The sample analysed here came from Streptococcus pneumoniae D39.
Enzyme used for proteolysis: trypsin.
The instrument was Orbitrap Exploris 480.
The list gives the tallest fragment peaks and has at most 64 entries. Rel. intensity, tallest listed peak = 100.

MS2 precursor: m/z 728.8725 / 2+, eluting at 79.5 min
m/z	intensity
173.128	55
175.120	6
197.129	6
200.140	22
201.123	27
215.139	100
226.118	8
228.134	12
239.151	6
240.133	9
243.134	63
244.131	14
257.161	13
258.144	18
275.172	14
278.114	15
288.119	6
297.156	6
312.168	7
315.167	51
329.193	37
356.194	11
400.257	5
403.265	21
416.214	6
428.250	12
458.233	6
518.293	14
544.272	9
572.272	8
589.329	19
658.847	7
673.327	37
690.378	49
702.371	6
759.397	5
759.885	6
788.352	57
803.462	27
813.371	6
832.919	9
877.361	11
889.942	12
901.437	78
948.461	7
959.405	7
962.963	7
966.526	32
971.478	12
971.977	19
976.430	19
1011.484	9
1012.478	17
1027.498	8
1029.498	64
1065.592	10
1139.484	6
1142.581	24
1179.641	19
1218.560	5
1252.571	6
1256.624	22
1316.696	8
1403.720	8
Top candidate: SINLQIDTNEPGR, probability 99%
Precursor error: -0.9 ppm
Backbone bonds with an ion: 9 of 12
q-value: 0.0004
Source protein: RNA-binding protein KhpB (kphB, A0A0H2ZPS7)
Location: 212-224
Organism: Streptococcus pneumoniae
Precursor neutral mass: 1455.730 Da
Matched peaks:
901.44 → y8
1029.50 → y9
788.35 → y7
173.13 → a2
315.17 → b3
673.33 → y6
329.19 → y3
201.12 → b2
1142.58 → y10
1256.62 → y11
200.14 → internal IN-CO
1012.48 → y9-NH3
428.25 → b4
228.13 → internal IN
356.19 → internal NLQ
1011.48 → y9-H2O
312.17 → y3-NH3
175.12 → y1
297.16 → b3-H2O
458.23 → y4
400.26 → a4